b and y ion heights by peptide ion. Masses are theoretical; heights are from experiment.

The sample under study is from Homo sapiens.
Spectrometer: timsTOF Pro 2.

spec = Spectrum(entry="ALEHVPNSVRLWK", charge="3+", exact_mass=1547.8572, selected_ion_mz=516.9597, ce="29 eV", peaks=[
    (451.230,100.0,"b(4)"),
    (500.290,16.9,"y(8)(2+)"),
    (549.825,64.8,"y(9)(2+)"),
    (550.298,62.0,"b(5)"),
    (552.301,69.0,"b(10)(2+)"),
    (602.377,43.7,"y(4)"),
    (618.354,84.5,"y(10)(2+)"),
    (701.883,47.9,"b(12)(2+)"),
    (788.478,45.1,"y(6)"),
    (848.426,32.4,"b(8)"),
    (902.521,80.3,"y(7)"),
    (999.573,100.0,"y(8)"),
    (1098.642,54.9,"y(9)")
])

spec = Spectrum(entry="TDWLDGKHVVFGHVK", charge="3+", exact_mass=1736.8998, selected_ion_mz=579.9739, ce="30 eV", peaks=[
    (246.181,22.1,"y(2)"),
    (440.262,10.6,"y(4)"),
    (461.767,62.5,"y(8)(2+)"),
    (477.227,63.5,"b(8)(2+)"),
    (526.762,30.8,"b(9)(2+)"),
    (554.325,39.4,"y(10)(2+)"),
    (587.330,49.0,"y(5)"),
    (611.838,53.9,"y(11)(2+)"),
    (668.380,100.0,"y(12)(2+)"),
    (678.341,55.8,"b(12)(2+)"),
    (686.398,10.6,"y(6)"),
    (785.467,83.6,"y(7)"),
    (922.526,37.5,"y(8)"),
    (1050.621,26.0,"y(9)"),
    (1107.642,47.1,"y(10)"),
    (1222.669,27.9,"y(11)")
])

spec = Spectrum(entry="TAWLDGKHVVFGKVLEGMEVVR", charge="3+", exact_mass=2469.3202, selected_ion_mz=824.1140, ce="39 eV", peaks=[
    (359.171,52.3,"b(3)"),
    (373.256,49.2,"y(3)"),
    (502.298,93.8,"y(4)"),
    (504.767,43.1,"b(9)(2+)"),
    (608.840,33.8,"y(11)(2+)"),
    (627.835,100.0,"b(11)(2+)"),
    (656.346,40.0,"b(12)(2+)"),
    (690.360,46.1,"y(6)"),
    (720.393,49.2,"b(13)(2+)"),
    (769.928,16.9,"b(14)(2+)"),
    (819.403,15.4,"y(7)"),
    (849.972,41.5,"y(15)(2+)"),
    (932.487,47.7,"y(8)"),
    (985.022,15.4,"b(18)(2+)"),
    (1000.043,38.5,"y(18)(2+)"),
    (1031.555,80.0,"y(9)"),
    (1107.595,81.5,"b(10)"),
    (1149.625,69.2,"y(20)(2+)"),
    (1159.650,16.9,"y(10)"),
    (1216.672,38.5,"y(11)"),
    (1363.740,32.3,"y(12)")
])

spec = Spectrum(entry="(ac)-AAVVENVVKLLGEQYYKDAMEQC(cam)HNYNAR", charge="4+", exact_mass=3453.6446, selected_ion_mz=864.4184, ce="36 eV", peaks=[
    (284.160,100.0,"b(3)"),
    (360.199,20.2,"y(3)"),
    (383.229,37.7,"b(4)"),
    (467.701,40.4,"y(7)(2+)"),
    (476.777,18.4,"b(9)(2+)"),
    (512.271,33.3,"b(5)"),
    (523.262,8.8,"y(4)"),
    (531.730,42.1,"y(8)(2+)"),
    (533.319,35.1,"b(10)(2+)"),
    (589.861,9.6,"b(11)(2+)"),
    (596.252,47.4,"y(9)(2+)"),
    (626.314,22.8,"b(6)"),
    (637.305,39.5,"y(5)"),
    (661.772,38.6,"y(10)(2+)"),
    (682.893,18.4,"b(13)(2+)"),
    (697.290,39.5,"y(11)(2+)"),
    (725.383,9.6,"b(7)"),
    (774.364,8.8,"y(6)"),
    (824.451,8.8,"b(8)"),
    (909.985,34.2,"b(16)(2+)"),
    (934.395,8.8,"y(7)"),
    (981.915,21.9,"y(15)(2+)"),
    (1031.546,48.2,"b(18)(2+)"),
    (1045.944,59.7,"y(16)(2+)"),
    (1062.453,29.8,"y(8)"),
    (1065.630,54.4,"b(10)"),
    (1110.465,10.5,"y(17)(2+)"),
    (1132.585,25.4,"b(20)(2+)"),
    (1138.976,19.3,"y(18)(2+)"),
    (1178.714,19.3,"b(11)"),
    (1191.496,21.9,"y(9)"),
    (1195.518,56.2,"y(19)(2+)"),
    (1252.060,8.8,"y(20)(2+)"),
    (1316.108,9.6,"y(21)(2+)"),
    (1322.536,32.4,"y(10)")
])

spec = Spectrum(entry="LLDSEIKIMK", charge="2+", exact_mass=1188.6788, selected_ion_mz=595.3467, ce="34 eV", peaks=[
    (278.153,100.0,"y(2)"),
    (391.237,19.6,"y(3)"),
    (519.332,75.0,"y(4)"),
    (558.277,37.5,"b(5)"),
    (632.416,64.3,"y(5)"),
    (671.361,19.6,"b(6)"),
    (799.456,62.5,"b(7)"),
    (848.491,41.1,"y(7)"),
    (912.540,17.9,"b(8)"),
    (963.518,96.4,"y(8)"),
    (1076.602,51.8,"y(9)")
])